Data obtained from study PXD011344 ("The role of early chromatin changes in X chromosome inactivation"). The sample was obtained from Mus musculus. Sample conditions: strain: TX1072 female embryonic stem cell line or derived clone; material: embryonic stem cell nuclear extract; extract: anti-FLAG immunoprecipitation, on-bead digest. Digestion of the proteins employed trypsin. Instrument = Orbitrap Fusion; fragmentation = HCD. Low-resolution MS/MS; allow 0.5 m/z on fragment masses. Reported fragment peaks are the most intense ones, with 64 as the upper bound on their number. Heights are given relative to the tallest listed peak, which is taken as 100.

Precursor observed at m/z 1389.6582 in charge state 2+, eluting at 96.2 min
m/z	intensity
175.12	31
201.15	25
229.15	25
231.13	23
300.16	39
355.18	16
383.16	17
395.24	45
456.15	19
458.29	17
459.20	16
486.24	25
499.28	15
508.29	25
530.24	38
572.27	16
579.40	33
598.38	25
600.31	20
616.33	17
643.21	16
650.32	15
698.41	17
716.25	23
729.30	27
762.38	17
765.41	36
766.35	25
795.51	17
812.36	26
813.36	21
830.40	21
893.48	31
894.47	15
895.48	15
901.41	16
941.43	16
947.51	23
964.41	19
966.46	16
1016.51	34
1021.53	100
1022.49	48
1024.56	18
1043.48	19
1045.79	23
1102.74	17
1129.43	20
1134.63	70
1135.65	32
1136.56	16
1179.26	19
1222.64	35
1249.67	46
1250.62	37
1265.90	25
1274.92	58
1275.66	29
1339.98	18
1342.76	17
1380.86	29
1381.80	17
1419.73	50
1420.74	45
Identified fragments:
mz,ion
1021.53,y10
1134.63,y11
1274.92,y24 2+
1419.73,y14
1022.49,y10 isotope
1249.67,y12
395.24,y3
1420.74,y14 isotope
300.16,a3
530.24,b5
1250.62,y12 isotope
765.41,y7
579.40,y5
1135.65,y11 isotope
893.48,y8
175.12,y1
1380.86,parent-H2O 2+
812.36,b7-H2O
508.29,y4
231.13,b2
947.51,y9-NH3
716.25,b6
830.40,b7
1043.48,b9-NH3
964.41,y9
698.41,b6-H2O
459.20,b4
941.43,b8-H2O
894.47,y8 isotope
Call: TEPMAWNETADLGLDIGAQGEALGYR
Estimated confidence: 0.99
Modified residues: none; Molecular formula: C120H184N32O42S; Theoretical neutral mass: 2777.2967 Da; Precursor mass error: +1.9 ppm; Bond coverage: 16 of 25; From protein: Catenin beta-1 (Ctnnb1, Q02248); Location: 685-710; Residues the ladder does not order: T1-E2, P3-M4, E8-L12, G13-L14, G20-E21, G24-Y25